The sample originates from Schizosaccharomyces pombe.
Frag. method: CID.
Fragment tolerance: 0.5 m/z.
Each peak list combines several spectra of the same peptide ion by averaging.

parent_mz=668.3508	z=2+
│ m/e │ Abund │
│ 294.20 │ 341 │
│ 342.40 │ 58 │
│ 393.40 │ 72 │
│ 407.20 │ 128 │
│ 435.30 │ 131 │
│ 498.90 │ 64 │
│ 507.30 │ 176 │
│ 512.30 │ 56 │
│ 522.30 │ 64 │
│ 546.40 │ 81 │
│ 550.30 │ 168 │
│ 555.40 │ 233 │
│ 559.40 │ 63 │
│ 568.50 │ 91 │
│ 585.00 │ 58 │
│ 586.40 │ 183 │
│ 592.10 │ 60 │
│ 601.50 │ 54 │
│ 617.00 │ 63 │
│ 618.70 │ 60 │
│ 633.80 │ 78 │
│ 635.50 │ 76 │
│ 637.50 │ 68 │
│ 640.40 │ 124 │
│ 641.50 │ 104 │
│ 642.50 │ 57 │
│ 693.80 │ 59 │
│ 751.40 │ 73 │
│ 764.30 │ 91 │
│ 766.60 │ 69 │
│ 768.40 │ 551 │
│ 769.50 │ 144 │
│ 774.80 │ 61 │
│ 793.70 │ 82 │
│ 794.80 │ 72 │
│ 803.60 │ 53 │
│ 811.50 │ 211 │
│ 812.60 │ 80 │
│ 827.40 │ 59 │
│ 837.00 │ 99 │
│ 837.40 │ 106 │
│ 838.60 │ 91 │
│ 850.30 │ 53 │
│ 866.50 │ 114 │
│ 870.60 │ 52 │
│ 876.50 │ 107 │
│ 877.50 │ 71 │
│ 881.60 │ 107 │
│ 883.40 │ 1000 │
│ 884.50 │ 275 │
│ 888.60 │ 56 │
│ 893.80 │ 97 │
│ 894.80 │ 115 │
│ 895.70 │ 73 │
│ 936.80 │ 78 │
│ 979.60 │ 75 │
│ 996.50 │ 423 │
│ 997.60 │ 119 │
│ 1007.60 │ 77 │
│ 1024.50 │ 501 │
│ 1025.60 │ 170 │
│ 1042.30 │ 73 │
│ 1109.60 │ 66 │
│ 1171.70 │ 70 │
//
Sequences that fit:
  EPILDNFNVFK | 0.99
PTMs: none
Chemical formula: C63H94N14O18
Theoretical neutral mass: 1334.6871 Da
Explained intensity: 56%
Cleavages seen: 6 of 10
Protein: Ataxin-2 homolog (ath1, Q9USW1)
Order not shown by the fragments: E1-P2, N6-F7, N8-V9, F10-K11
Ion assignments: 883.40 -> y7 | 768.40 -> y6 | 1024.50 -> b9-H2O | 996.50 -> y8 | 294.20 -> y2 | 884.50 -> y7 M+1 | 555.40 -> y9²⁺ | 507.30 -> y4 | 1025.60 -> b9-H2O M+1 | 550.30 -> b5-H2O | 769.50 -> y6 M+1 | 435.30 -> b4-H2O | 997.60 -> y8 M+1 | 866.50 -> y7-NH3 | 546.40 -> y9-H2O²⁺ | 751.40 -> y6-NH3 | 1171.70 -> b10-H2O | 1109.60 -> y9 | 498.90 -> y8²⁺